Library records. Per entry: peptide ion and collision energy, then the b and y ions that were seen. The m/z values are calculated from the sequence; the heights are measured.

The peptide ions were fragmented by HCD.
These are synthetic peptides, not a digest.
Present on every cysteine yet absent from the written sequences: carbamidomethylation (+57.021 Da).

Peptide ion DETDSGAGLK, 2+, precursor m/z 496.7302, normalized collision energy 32
147.113 / 0.080 [y1+], 245.077 / 0.420 [b2+], 260.197 / 0.050 [y2+], 317.218 / 0.190 [y3+], 346.124 / 0.070 [b3+], 388.255 / 0.060 [y4+], 445.277 / 0.120 [y5+], 532.309 / 0.440 [y6+]
647.336 / 0.460 [y7+], 748.384 / 1.000 [y8+]

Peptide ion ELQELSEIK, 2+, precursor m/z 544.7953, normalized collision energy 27
147.113 / 0.220 [y1+], 243.134 / 0.170 [b2+], 260.197 / 0.290 [y2+], 295.181 / 0.020 [y5++], 371.193 / 0.080 [b3+], 389.239 / 0.140 [y3+], 423.732 / 0.250 [y7++], 476.271 / 0.960 [y4+]
480.274 / 0.080 [y8++], 500.235 / 0.040 [b4+], 589.356 / 0.670 [y5+], 613.319 / 0.020 [b5+], 718.398 / 1.000 [y6+], 846.457 / 0.620 [y7+], 959.541 / 0.020 [y8+]

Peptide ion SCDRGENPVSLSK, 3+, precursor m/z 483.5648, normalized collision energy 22
147.113 / 0.050 [y1+], 234.145 / 0.090 [y2+], 248.070 / 0.200 [b2+], 260.103 / 0.020 [b4++], 315.695 / 1.000 [y6++], 347.229 / 0.060 [y3+], 353.135 / 0.140 [b6++], 363.097 / 0.010 [b3+]
372.716 / 0.140 [y7++], 410.156 / 0.570 [b7++], 434.261 / 0.830 [y4+], 458.683 / 0.350 [b8++], 508.217 / 0.120 [b9++], 519.198 / 0.010 [b4+], 533.329 / 0.210 [y5+], 543.799 / 0.050 [y10++]
551.733 / 0.030 [b10++], 576.219 / 0.010 [b5+], 601.312 / 0.940 [y11++], 630.382 / 0.840 [y6+], 681.328 / 0.200 [y12++], 705.262 / 0.240 [b6+], 744.425 / 0.090 [y7+], 819.305 / 0.540 [b7+]

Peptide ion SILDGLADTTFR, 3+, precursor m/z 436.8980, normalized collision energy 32
175.119 / 0.211 [y1+], 201.123 / 1.000 [b2+], 314.207 / 0.026 [b3+], 322.187 / 0.184 [y2+], 423.235 / 0.184 [y3+], 486.256 / 0.053 [b5+], 524.283 / 0.158 [y4+], 639.310 / 0.211 [y5+]
710.347 / 0.290 [y6+], 880.452 / 0.079 [y8+], 995.479 / 0.053 [y9+]

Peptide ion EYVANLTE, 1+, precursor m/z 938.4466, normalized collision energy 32
249.108 / 0.340 [y2+], 293.113 / 1.000 [b2+], 362.192 / 0.050 [y3+], 392.182 / 0.410 [b3+], 463.219 / 0.140 [b4+], 577.262 / 0.170 [b5+], 690.346 / 0.220 [b6+]

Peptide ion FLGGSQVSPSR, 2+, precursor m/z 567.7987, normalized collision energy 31
175.119 / 0.030 [y1+], 261.160 / 0.120 [b2+], 318.181 / 0.050 [b3+], 359.204 / 0.070 [y3+], 446.236 / 0.210 [y4+], 494.265 / 0.060 [y10++], 545.304 / 0.140 [y5+], 673.363 / 0.080 [y6+]
760.395 / 0.080 [y7+], 817.416 / 0.100 [y8+], 874.438 / 1.000 [y9+], 987.522 / 0.080 [y10+]

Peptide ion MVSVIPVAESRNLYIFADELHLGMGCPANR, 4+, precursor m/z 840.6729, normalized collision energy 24
231.116 / 0.254 [b2+], 318.148 / 0.079 [b3+], 417.217 / 0.127 [b4+], 457.252 / 0.032 [y4+], 530.301 / 0.111 [b5+], 556.758 / 0.032 [y10++], 674.304 / 0.032 [y6+], 677.821 / 0.016 [y12++]
844.388 / 0.032 [y15++], 862.366 / 0.095 [y8+], 900.930 / 0.032 [y16++], 911.779 / 0.016 [y24+++], 944.130 / 1.000 [y25+++], 975.450 / 0.048 [y9+], 981.825 / 0.238 [y26+++], 1014.848 / 0.079 [y27+++]
1043.859 / 0.810 [y28+++], 1076.881 / 0.063 [y29+++], 1112.509 / 0.016 [y10+]

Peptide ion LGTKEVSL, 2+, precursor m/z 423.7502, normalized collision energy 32
132.102 / 1.000 [y1+], 171.113 / 0.310 [b2+], 219.134 / 0.880 [y2+], 272.160 / 0.050 [b3+], 288.174 / 0.010 [y5++], 314.687 / 0.010 [b6++], 358.203 / 0.070 [b7++], 400.255 / 0.080 [b4+]
447.245 / 0.030 [y4+], 529.298 / 0.390 [b5+], 575.340 / 0.180 [y5+], 628.366 / 0.390 [b6+], 676.388 / 0.270 [y6+], 715.398 / 0.600 [b7+], 733.409 / 0.700 [y7+]

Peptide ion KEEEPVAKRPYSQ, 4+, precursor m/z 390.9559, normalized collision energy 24
147.076 / 0.173 [y1+], 258.145 / 0.173 [b2+], 258.619 / 0.082 [b4++], 349.198 / 0.235 [y9+++], 387.187 / 0.684 [b3+], 425.233 / 0.255 [y7++], 443.238 / 0.112 [b11+++], 472.249 / 1.000 [b12+++]
474.767 / 0.296 [y8++], 516.230 / 0.888 [b4+], 523.293 / 0.725 [y9++], 613.283 / 0.296 [b5+], 712.351 / 0.112 [b6+]

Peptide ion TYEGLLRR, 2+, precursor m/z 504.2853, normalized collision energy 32
175.119 / 0.885 [y1+], 265.118 / 0.575 [b2+], 307.708 / 1.000 [y5++], 331.220 / 0.069 [y2+], 372.230 / 0.276 [y6++], 394.161 / 0.092 [b3+], 444.304 / 0.080 [y3+], 451.182 / 0.069 [b4+]
453.761 / 0.494 [y7++], 557.388 / 0.023 [y4+], 564.266 / 0.057 [b5+], 614.410 / 0.333 [y5+], 743.452 / 0.494 [y6+], 833.452 / 0.402 [b7+], 906.516 / 0.046 [y7+]

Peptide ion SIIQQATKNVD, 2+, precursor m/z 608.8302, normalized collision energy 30
134.045 / 0.229 [y1+], 201.123 / 1.000 [b2+], 233.113 / 0.114 [y2+], 314.207 / 0.229 [b3+], 442.266 / 0.143 [b4+], 475.251 / 0.271 [y4+], 492.777 / 0.314 [b9++], 508.772 / 0.114 [y9++]
542.311 / 0.200 [b10++], 576.299 / 0.129 [y5+], 641.362 / 0.129 [b6+], 647.336 / 0.343 [y6+], 775.394 / 0.300 [y7+], 870.504 / 0.171 [b8+], 903.453 / 0.200 [y8+], 984.547 / 0.500 [b9+]
1016.537 / 0.286 [y9+]

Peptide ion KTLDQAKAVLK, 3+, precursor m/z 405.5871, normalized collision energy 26
147.113 / 0.420 [y1+], 230.150 / 0.020 [b2+], 260.197 / 0.090 [y2+], 279.702 / 0.020 [y5++], 315.221 / 0.030 [y6++], 359.265 / 0.050 [y3+], 379.250 / 0.100 [y7++], 428.748 / 0.050 [b8++]
430.302 / 0.140 [y4+], 436.764 / 0.140 [y8++], 458.261 / 0.080 [b4+], 478.282 / 0.090 [b9++], 493.306 / 0.300 [y9++], 534.824 / 0.150 [b10++], 543.830 / 1.000 [y10++], 558.397 / 0.080 [y5+]
586.320 / 0.020 [b5+], 629.434 / 0.060 [y6+], 657.357 / 0.060 [b6+], 757.493 / 0.030 [y7+], 785.452 / 0.020 [b7+], 872.520 / 0.110 [y8+]

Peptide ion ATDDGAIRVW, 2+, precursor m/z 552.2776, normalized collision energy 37
173.092 / 0.320 [b2+], 205.097 / 0.120 [y1+], 288.119 / 0.030 [b3+], 304.166 / 0.060 [y2+], 403.146 / 0.020 [b4+], 460.167 / 0.020 [b5+], 460.267 / 0.310 [y3+], 531.205 / 0.020 [b6+]
573.351 / 0.460 [y4+], 644.388 / 0.210 [y5+], 701.409 / 1.000 [y6+], 800.390 / 0.080 [b8+], 816.436 / 0.560 [y7+], 931.463 / 0.690 [y8+], 1032.511 / 0.050 [y9+]